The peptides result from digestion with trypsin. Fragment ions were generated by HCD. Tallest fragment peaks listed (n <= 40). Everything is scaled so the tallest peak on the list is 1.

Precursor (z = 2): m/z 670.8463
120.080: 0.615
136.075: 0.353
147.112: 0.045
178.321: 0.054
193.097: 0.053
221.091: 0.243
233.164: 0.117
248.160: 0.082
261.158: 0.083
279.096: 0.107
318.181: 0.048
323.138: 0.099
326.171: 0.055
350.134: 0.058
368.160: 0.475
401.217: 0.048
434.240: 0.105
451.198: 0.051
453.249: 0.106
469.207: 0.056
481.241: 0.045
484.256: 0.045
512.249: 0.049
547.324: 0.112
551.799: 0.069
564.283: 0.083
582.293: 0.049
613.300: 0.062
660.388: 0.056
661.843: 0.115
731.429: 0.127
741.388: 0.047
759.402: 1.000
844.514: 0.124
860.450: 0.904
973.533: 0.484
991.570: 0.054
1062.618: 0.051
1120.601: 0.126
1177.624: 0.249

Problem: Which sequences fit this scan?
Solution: YGFLTPDLWTK
Confidence: 0.99

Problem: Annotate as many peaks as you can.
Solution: 147.112: y1 | 248.160: y2 | 434.240: y3 | 547.324: y4 | 759.402: y6 | 860.450: y7 | 973.533: y8 | 1120.601: y9 | 1177.624: y10 | 221.091: b2 | 368.160: b3 | 481.241: b4 | 582.293: b5 | 741.388: y6-H2O | 551.799: y9-H2O^2 | 564.283: b5-H2O | 193.097: a2 | 453.249: a4 | 661.843: prec-H2O^2 | 233.164: int FL-CO | 261.158: int FL | 318.181: int GFL | 326.171: int PDL | 401.217: int LWT | 512.249: int PDLW | 613.300: int PDLWT | 120.080: F immonium | 136.075: Y immonium